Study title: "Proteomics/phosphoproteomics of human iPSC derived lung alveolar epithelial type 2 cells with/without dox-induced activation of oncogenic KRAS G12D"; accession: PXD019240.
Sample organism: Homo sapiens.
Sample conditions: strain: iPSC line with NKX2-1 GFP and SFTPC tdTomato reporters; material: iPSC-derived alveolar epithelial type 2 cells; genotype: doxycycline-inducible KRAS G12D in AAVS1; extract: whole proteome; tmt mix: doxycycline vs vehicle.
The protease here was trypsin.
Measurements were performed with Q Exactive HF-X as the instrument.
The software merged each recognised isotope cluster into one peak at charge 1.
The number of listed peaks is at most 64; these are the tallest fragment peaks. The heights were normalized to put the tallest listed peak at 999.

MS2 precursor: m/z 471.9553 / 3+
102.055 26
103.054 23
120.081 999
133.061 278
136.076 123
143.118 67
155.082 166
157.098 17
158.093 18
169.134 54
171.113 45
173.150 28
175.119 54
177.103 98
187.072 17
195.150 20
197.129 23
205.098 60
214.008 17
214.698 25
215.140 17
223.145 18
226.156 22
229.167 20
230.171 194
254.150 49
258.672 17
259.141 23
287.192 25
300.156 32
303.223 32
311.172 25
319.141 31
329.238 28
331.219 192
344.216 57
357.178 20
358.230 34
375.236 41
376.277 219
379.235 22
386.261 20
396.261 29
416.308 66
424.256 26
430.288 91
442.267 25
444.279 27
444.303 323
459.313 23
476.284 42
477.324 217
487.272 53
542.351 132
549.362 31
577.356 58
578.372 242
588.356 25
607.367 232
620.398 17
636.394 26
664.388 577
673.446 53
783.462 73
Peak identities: 376.28 y1 +K(tmt), 477.32 y2 +T, 578.37 y3 +T, 155.08 b2 +GP, 254.15 b3 +V, 311.17 b4 +G, 424.26 b5 +L, 459.31 y2-H2O, 673.45 y4-H2O, 226.16 a3, 396.26 a5, 102.06 E immonium, 230.17 cleaved tag
Top hit: GPVGLEGLLTTK(tmt) (prob. 99%)
Formula: C61[13C]4H113N14[15N]O19; Calculated monoisotopic mass: 1412.8442 Da; Error: -0.1 ppm; Protein: Delta-1-pyrroline-5-carboxylate synthase (ALDH18A1, P54886); Protein positions: 750-761; Observed mass: 1412.844 Da; Residues whose order the peaks leave open: G1-P2, E6-L9